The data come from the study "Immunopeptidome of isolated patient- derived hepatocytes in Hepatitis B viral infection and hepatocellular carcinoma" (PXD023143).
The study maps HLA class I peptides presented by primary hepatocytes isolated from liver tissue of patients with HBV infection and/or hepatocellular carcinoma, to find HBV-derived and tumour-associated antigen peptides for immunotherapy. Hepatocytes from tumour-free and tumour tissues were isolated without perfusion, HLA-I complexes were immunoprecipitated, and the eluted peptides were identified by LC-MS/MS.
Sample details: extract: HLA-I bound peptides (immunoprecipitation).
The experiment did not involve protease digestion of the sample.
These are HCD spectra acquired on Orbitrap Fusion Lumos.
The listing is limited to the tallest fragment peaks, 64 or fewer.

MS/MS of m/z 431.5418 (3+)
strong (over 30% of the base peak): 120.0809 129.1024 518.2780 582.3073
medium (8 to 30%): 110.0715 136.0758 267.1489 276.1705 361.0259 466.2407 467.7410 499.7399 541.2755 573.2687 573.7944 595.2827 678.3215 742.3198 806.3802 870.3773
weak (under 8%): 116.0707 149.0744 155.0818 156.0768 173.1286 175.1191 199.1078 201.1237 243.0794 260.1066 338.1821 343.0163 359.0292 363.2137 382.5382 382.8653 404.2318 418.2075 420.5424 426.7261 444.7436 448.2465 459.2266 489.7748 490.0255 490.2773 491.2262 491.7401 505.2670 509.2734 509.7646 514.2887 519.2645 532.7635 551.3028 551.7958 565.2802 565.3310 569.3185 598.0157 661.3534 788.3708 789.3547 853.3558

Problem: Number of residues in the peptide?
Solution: A total of 9 residues.

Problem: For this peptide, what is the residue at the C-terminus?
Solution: Tyrosine, symbol Y.

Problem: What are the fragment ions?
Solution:
immonium F: 120.0809
immonium Y: 136.0758
a(2): 267.1489
y(2): 338.1821
FKQ internal: 404.2318
y(3): 466.2407
y(7)-64^2: 467.7410
y(7)-17^2: 491.2262
y(7)^2: 499.7399
y(8)-64^2: 541.2755
b(4): 551.3028
y(8)^2: 573.2687
y(4): 595.2827
y(5)-64: 678.3215
y(5): 742.3198
y(6)-64: 806.3802
y(6)-17: 853.3558
y(6): 870.3773

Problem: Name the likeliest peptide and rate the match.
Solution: {"FFKQM[Oxidation]EQRY": "secure"}